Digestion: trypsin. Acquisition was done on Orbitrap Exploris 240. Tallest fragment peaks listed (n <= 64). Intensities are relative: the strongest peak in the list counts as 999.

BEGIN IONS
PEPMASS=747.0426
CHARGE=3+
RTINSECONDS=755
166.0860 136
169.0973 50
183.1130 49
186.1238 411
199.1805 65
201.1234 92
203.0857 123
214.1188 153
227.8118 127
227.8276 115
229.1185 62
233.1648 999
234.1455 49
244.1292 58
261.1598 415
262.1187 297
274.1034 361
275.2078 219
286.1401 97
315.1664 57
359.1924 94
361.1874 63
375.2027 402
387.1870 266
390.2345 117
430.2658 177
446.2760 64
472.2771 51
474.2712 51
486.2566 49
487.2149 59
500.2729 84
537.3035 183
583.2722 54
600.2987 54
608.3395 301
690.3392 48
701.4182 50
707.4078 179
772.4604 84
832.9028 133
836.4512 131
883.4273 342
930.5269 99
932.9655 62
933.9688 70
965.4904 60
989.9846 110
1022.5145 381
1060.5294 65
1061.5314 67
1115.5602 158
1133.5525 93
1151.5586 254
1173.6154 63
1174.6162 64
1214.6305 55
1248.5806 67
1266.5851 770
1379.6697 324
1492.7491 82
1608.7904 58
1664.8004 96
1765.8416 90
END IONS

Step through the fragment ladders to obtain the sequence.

The precursor, m/z 747.0426 with charge state 3+, has neutral mass 2238.106 Da.

y series (read from the C-terminus; start 19.018, water plus a proton):
y2 275.2078: +256.1900 = tentatively K + K
y3 390.2345: +115.0267 = D
y4 537.3035: +147.0690 = F
y5 608.3395: +71.0360 = A
y6 707.4078: +99.0683 = V
y7 836.4512: +129.0434 = E
y8 965.4904: +129.0392 = E
y9 1022.5145: +57.0241 = G
y10 1151.5586: +129.0441 = E
y11 1266.5851: +115.0265 = D
y12 1379.6697: +113.0846 = L/I
y13 1492.7491: +113.0794 = L/I
y15 1664.8004: +172.0513 = tentatively D + G, order unknown
y16 1765.8416: +101.0412 = T
Gap from the last y ion to MH+: 473.27 = a gap, not read here

b ions, from the N-terminus, starting at a proton (1.007):
b2 261.1598: +260.1525 = tentatively F + L/I, order unknown
b3 375.2027: +114.0429 = N
b4 474.2712: +99.0685 = V

What the steps support is [260.1525]NVT[172.0513]LLDEGEEVAFD[256.1900]; they leave the rest open. Read L as L or I.

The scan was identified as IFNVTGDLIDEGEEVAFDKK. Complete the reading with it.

IF weighs 260.152, for the gap of 260.1525.
GD weighs 172.048, for the gap of 172.0513.
KK weighs 256.190, for the gap of 256.1900.
Calculated mass 2238.106 Da; observed 2238.106 Da.

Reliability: near certain
Identified fragments:
  183.1130 internal VT-H2O
  186.1238 internal NV-CO
  201.1234 internal VT
  214.1188 internal NV
  229.1185 internal DL
  233.1648 a2
  244.1292 internal DK
  261.1598 b2
  262.1187 internal FN
  274.1034 internal TGD
  275.2078 y2
  286.1401 internal GDL
  315.1664 internal NVT
  361.1874 internal FNV
  375.2027 b3
  387.1870 internal TGDL
  390.2345 y3
  446.2760 a4
  474.2712 b4
  537.3035 y4
  608.3395 y5
  690.3392 y12 2+
  707.4078 y6
  832.9028 y15 2+
  836.4512 y7
  883.4273 y16 2+
  932.9655 y17 2+
  965.4904 y8
  989.9846 y18 2+
  1022.5145 y9
  1133.5525 y10-H2O
  1151.5586 y10
  1248.5806 y11-H2O
  1266.5851 y11
  1379.6697 y12
  1492.7491 y13
  1664.8004 y15
  1765.8416 y16